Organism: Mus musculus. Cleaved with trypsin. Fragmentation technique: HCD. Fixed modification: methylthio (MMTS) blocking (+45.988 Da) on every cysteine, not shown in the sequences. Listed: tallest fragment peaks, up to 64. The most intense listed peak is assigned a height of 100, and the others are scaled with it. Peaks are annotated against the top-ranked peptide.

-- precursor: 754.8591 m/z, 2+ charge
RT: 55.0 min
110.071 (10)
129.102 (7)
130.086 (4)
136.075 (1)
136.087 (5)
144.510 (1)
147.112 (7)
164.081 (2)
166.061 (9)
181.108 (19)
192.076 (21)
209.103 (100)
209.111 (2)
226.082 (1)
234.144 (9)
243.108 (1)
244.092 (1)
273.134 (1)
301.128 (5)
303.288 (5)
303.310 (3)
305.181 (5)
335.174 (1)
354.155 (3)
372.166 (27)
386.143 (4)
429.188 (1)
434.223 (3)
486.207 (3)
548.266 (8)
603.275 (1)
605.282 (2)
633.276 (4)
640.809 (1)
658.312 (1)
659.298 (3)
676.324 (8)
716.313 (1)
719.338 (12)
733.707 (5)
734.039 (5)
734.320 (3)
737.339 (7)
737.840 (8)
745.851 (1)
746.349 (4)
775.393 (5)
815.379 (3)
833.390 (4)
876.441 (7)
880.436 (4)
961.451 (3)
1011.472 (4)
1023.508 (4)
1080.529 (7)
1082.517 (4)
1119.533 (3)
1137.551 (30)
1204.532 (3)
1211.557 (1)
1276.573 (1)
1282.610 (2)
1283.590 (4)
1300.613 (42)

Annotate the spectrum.
immonium H (110.071), y(1)-H2O (129.102), y(1)-NH3 (130.086), immonium Y (136.075), y(1) (147.112), a(2) (181.108), b(2) (209.103), int NE-H2O (226.082), y(2) (234.144), int QN (243.108), int NE (244.092), int HY-CO (273.134), int HY (301.128), y(3) (305.181), b(3)-H2O (354.155), b(3) (372.166), b(4) (429.188), y(4) (434.223), b(5) (486.207), y(5) (548.266), a(6) (605.282), b(6) (633.276), y(6)-H2O (658.312), y(6)-NH3 (659.298), y(6) (676.324), b(7)-H2O (716.313), y(13)++ (719.338), b(7) (734.320), p-H2O++ (745.851), p-NH3++ (746.349), y(7) (775.393), b(8)-H2O (815.379), b(8) (833.390), y(8) (876.441), b(9) (961.451), y(9) (1023.508), y(10) (1080.529), y(11)-H2O (1119.533), y(11) (1137.551), b(11) (1204.532), y(12)-H2O (1282.610), y(12)-NH3 (1283.590), y(12) (1300.613)

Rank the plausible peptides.
AHYGGFTVQNEASK (prob. 0.99)

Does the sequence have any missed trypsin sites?
No, none.

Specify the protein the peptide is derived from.
Fibrinogen beta chain (Fgb, Q8K0E8), residues 344 to 357.

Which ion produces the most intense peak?
The signal at m/z 209.103 corresponds to b(2), namely the first 2 residues (AH), charge 1+.

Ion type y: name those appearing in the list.
y1, y2, y3, y4, y5, y6, y7, y8, y9, y10, y11, y12 and y13.